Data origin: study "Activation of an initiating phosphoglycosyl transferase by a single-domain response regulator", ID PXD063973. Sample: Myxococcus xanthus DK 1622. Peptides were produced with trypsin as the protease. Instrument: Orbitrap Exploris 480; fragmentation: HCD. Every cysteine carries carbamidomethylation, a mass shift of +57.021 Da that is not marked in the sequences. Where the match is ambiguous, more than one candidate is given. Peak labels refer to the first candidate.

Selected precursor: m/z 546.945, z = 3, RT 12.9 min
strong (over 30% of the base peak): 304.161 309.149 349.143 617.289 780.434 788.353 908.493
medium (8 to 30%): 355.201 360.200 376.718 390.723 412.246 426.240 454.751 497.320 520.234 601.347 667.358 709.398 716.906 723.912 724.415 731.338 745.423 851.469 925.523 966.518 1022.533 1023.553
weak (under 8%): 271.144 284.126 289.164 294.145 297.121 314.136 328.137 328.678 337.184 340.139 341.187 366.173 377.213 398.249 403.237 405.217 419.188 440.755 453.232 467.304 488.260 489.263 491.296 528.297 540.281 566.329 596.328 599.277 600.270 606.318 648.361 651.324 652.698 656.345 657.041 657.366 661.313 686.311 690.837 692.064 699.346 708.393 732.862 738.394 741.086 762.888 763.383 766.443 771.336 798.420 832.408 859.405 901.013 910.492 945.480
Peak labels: 617.289 y5, 309.149 y5++, 304.161 y2, 780.434 b7, 788.353 y7, 908.493 b9, 709.398 b6, 520.234 y4, 851.469 b8, 1022.533 b10, 355.201 b6++, 390.723 b7++, 731.338 y6, 426.240 b8++, 497.320 b4, 454.751 b9++, 763.383 y14++, 398.249 b3, 732.862 b14++, 771.336 y7-NH3, 599.277 y5-H2O, 419.188 y3, 699.346 y13++, 690.837 y13-NH3++, 284.126 int(PDA), 366.173 y6++, 600.270 y5-NH3, 314.136 int(PTD)
Peptide call: LQRVPDAAGNPTDER
Est. probability: 0.99
Formula: C67H111N23O25
Source protein: Lipoprotein (MXAN_3992, Q1D5A1)
Position in protein: 140-154
Organism: Myxococcus xanthus
Measured neutral mass: 1637.813 Da
Stretches of unproven order: P5-D6